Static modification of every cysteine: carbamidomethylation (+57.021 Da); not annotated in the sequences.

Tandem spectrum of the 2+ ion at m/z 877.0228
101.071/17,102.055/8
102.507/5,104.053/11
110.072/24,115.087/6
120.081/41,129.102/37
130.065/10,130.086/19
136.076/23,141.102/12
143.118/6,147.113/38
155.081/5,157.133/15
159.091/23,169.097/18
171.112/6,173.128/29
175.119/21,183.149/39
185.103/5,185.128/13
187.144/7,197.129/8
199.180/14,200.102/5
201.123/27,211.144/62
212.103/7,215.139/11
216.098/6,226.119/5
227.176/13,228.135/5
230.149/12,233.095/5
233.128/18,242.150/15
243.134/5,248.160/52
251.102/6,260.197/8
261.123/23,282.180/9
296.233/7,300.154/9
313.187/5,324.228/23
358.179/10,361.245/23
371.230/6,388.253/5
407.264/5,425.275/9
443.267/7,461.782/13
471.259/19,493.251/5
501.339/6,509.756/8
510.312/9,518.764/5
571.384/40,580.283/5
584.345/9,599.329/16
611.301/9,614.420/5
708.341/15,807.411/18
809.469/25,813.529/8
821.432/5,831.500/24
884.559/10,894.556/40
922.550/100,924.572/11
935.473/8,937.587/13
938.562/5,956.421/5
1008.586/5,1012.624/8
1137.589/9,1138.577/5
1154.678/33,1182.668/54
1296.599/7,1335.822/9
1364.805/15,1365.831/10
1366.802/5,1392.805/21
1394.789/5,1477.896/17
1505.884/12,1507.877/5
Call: (fo)-RFPVAPLIPYPLITK
Posterior probability: 65%
Other candidates: something unlisted (35%)
Measured neutral mass: 1752.031 Da
Fragment matches:
  120.081 immonium F
  129.102 y1-H2O
  130.086 y1-NH3
  136.076 immonium Y
  147.113 y1
  185.103 b1
  230.149 y2-H2O
  248.160 y2
  282.180 internal APL
  324.228 internal PLI
  358.179 internal PYP
  361.245 y3
  425.275 internal PLIT
  461.782 b8++
  471.259 internal IPYP
  571.384 y5
  584.345 internal PLIPY
  599.329 b5
  809.469 b7
  831.500 y7
  894.556 a8
  922.550 b8
  1154.678 a10
  1182.668 b10
  1364.805 a12
  1392.805 b12
  1477.896 a13
  1505.884 b13

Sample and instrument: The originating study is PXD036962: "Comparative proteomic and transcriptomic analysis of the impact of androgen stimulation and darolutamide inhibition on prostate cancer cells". The specimen is from Homo sapiens. Conditions of this sample: strain: VCaP; material: prostate cancer cell line. Proteins were subjected to digestion with trypsin. Instrument: Q Exactive Plus (fragmentation by HCD).